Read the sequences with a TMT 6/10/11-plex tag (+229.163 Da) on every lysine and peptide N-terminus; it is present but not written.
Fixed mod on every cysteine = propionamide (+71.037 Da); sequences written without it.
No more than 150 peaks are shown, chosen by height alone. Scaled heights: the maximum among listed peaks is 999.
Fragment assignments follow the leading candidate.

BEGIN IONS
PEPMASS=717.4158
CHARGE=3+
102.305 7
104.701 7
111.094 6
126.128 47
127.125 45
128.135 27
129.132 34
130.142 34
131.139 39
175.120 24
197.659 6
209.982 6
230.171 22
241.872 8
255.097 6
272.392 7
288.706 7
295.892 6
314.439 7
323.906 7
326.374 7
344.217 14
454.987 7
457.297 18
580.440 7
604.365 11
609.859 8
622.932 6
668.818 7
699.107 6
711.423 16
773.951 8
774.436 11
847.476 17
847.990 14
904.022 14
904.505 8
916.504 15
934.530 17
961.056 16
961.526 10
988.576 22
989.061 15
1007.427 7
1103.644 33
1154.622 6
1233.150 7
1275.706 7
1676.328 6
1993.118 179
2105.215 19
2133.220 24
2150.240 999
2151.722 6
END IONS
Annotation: 175.120 -> y1 | 1103.644 -> y8 | 773.951 -> y12++ | 847.476 -> y13++ | 904.022 -> y14++ | 344.217 -> b1 | 457.297 -> b2 | 604.365 -> b3 | 934.530 -> b6 | 988.576 -> b14++ | 916.504 -> b6-H2O | 711.423 -> precursor-H2O+++ | 2150.240 -> precursor | 230.171 -> whole tag | 126.128 -> reporter ion | 127.125 -> reporter ion | 128.135 -> reporter ion | 129.132 -> reporter ion | 130.142 -> reporter ion | 131.139 -> reporter ion
Proposed peptide: NLFTQTLGLGSQKER (90%)
Mods: only the fixed ones; Molecular formula: C89[13C]8H162N24[15N]2O28; Precursor mass error: -0.2 ppm; Cleavages seen: 6 of 14; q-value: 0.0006; Observed mass: 2149.226 Da; Order not fixed by the main ion series: T4-T6, G8-E14

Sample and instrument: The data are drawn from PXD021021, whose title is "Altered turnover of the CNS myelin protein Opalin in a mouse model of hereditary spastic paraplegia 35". Taxonomy: Mus musculus. Conditions of this sample: material: brain myelin; mixed conditions: wild type and FA2H knockout at 6, 13 and 17 months. Proteins were cut into peptides with trypsin. The mass spectrometer used for acquisition was LTQ Orbitrap Velos. Note that fragments of known charge are reported as if singly charged.